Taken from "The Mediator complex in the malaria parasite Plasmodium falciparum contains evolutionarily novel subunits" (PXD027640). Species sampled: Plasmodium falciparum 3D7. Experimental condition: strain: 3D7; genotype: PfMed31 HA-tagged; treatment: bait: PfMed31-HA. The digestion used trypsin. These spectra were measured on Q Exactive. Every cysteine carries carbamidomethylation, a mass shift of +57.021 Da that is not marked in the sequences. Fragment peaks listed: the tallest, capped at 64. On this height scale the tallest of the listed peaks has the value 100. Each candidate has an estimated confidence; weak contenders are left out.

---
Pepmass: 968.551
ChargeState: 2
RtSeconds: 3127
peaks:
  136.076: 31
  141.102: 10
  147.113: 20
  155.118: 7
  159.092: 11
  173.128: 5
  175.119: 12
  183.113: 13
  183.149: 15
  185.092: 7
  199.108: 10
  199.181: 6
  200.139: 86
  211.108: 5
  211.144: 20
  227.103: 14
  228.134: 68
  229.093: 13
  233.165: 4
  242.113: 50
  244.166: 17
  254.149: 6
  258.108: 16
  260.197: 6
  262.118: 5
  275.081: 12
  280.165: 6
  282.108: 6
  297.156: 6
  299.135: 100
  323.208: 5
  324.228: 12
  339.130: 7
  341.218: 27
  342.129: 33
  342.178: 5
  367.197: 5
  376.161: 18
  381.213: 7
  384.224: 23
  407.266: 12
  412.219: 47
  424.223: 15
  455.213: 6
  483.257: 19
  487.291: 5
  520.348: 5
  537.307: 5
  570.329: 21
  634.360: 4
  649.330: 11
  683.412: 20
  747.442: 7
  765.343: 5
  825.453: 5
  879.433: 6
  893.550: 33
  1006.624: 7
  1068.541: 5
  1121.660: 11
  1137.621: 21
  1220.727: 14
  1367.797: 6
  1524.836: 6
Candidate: NIINNFVDLPLLYFLK (confidence 0.99)
Mods: none
Calculated monoisotopic mass: 1935.0870 Da
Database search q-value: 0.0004
Protein match: Nucleoporin NUP637, putative (PF3D7_0609000, C6KST7)
Measured neutral mass: 1935.087 Da
Order not fixed by the main ion series: N1-I2, P10-L11
Identified fragments: y1+ = 147.113 | y2+ = 260.197 | y3+ = 407.266 | y4+ = 570.329 | y5+ = 683.412 | y7+ = 893.550 | y8+ = 1006.624 | y9+ = 1121.660 | y10+ = 1220.727 | y11+ = 1367.797 | b2+ = 228.134 | b3+ = 341.218 | b2-NH3+ = 211.108 | b3-H2O+ = 323.208 | a2+ = 200.139 | int(LPL) = 324.228 | int(INN) = 342.178 | int(NNF) = 376.161 | int(LYF) = 424.223 | int(PLLY) = 487.291 | int(LLYF) = 537.307 | int(PLLYF) = 634.360 | int(PLLYFL) = 747.442 | imm(Y) = 136.076